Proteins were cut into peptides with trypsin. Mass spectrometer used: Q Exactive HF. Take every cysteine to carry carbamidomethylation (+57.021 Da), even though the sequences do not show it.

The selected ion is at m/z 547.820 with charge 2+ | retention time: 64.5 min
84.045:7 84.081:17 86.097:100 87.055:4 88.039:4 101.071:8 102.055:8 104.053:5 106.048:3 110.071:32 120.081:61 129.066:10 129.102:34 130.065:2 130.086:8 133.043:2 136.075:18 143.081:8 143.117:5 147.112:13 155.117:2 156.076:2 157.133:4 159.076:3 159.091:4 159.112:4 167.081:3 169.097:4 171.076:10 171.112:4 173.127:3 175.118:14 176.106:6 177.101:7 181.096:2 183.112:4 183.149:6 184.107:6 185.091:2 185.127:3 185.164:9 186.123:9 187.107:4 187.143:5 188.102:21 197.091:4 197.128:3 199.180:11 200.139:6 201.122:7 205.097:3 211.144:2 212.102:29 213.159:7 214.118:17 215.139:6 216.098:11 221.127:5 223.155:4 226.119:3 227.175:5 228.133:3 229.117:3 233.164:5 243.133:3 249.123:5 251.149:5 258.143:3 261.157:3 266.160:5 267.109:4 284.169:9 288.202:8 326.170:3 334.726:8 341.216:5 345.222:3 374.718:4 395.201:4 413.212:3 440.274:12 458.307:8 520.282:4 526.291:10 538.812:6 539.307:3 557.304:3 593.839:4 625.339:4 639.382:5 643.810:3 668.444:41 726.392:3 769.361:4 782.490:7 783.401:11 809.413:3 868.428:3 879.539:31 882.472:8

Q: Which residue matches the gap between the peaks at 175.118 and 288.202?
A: Difference 113.084, in line with leucine or isoleucine (L/I) (residue mass 113.084).

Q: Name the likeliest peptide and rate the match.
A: NTPNPLGILR - 99%

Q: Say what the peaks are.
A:
m/z 175.118: y1+
m/z 288.202: y2+
m/z 458.307: y4+
m/z 668.444: y6+
m/z 334.726: y6++
m/z 782.490: y7+
m/z 879.539: y8+
m/z 440.274: y8++
m/z 216.098: b2+
m/z 87.055: a1+
m/z 188.102: a2+
m/z 538.812: prec-H2O++
m/z 539.307: prec-NH3++
m/z 86.097: immonium L/I

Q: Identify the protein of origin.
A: Indole-3-acetaldehyde oxidase (A0A7M7HAK7), residues 1216 to 1225.

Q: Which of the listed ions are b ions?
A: b2.